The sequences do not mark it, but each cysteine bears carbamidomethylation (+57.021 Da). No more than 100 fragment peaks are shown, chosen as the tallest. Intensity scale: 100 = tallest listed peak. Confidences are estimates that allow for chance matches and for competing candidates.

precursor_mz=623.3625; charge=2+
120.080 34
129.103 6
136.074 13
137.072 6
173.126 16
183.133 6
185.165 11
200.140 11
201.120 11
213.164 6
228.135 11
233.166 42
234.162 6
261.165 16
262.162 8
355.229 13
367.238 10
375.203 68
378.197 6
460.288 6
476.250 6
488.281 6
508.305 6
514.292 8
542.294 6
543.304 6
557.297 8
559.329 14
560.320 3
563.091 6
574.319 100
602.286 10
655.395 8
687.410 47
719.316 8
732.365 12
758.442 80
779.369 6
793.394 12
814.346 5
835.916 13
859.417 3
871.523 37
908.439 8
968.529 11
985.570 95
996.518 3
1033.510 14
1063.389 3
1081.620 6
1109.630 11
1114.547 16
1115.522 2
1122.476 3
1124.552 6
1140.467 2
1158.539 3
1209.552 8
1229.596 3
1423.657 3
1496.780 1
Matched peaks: 378.197 = y4 | 574.319 = y6 +PV | 687.410 = y7 +L | 758.442 = y8 +A | 871.523 = y9 +L | 985.570 = y10 +N | 261.165 = b2 +FL | 375.203 = b3 +N | 488.281 = b4 +L | 559.329 = b5 +A | 129.103 = y1-H2O | 557.297 = y6-NH3 | 968.529 = y10-NH3 | 542.294 = b5-NH3 | 1081.620 = b11-H2O | 233.166 = a2 | 200.140 = int LN-CO | 228.135 = int LN | 367.238 = int LPVG | 120.080 = immonium F
Matches:
  FLNLALPVGSSK 99%
Formula: C58H96N14O16
Theoretical neutral mass: 1244.7129 Da
Precursor error: -1.9 ppm
Intensity explained: 67%
Source protein: Carboxylesterase 15 (E6C27_scaffold82G001000, A0A5A7V9G7)
Protein's organism: Cucumis melo
Observed mass: 1244.710 Da
Stretches of unproven order: F1-L2, P7-V8, G9-K12

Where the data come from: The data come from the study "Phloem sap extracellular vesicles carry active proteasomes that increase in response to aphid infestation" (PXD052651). Species sampled: Cucumis melo var. momordica. Sample details: material: phloem sap extracellular vesicles. Digest: trypsin. Run on TripleTOF 5600.